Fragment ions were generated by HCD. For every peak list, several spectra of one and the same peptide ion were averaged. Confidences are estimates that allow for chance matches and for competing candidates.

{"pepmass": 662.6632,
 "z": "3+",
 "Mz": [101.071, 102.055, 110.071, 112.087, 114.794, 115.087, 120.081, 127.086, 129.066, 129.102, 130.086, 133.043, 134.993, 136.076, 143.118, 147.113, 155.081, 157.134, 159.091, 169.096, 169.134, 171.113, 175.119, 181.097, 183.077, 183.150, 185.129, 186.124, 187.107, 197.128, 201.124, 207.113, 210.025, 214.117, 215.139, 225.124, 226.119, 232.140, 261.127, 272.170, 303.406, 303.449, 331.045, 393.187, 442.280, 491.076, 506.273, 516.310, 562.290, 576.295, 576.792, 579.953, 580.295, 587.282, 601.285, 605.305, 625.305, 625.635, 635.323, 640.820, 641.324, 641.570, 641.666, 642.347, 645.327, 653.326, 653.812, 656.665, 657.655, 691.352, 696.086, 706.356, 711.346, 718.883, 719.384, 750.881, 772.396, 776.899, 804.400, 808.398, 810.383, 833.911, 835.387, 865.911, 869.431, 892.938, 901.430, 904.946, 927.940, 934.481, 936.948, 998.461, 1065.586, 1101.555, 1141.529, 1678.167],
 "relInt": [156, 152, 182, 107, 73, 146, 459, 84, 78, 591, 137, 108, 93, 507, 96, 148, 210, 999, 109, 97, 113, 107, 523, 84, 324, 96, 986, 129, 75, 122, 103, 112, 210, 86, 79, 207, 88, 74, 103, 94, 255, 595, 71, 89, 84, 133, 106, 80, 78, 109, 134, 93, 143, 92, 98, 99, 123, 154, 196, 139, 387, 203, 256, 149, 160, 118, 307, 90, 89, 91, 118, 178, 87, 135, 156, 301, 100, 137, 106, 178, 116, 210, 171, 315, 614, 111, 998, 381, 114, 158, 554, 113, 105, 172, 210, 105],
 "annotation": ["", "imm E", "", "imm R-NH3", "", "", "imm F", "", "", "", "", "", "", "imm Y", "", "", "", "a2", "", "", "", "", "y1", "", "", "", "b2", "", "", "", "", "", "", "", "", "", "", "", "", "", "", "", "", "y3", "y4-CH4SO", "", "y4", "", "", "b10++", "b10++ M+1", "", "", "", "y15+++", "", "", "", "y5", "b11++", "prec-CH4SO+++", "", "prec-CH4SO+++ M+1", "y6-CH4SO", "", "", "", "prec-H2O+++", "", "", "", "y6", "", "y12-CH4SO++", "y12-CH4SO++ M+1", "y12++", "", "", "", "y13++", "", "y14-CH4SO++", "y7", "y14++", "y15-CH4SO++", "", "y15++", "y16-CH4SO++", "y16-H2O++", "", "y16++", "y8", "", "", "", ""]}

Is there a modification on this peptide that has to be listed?
Yes. What should be reported: oxidation on M16.

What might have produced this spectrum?
1. LAADDFRAKYEAELAM(ox)R	very strong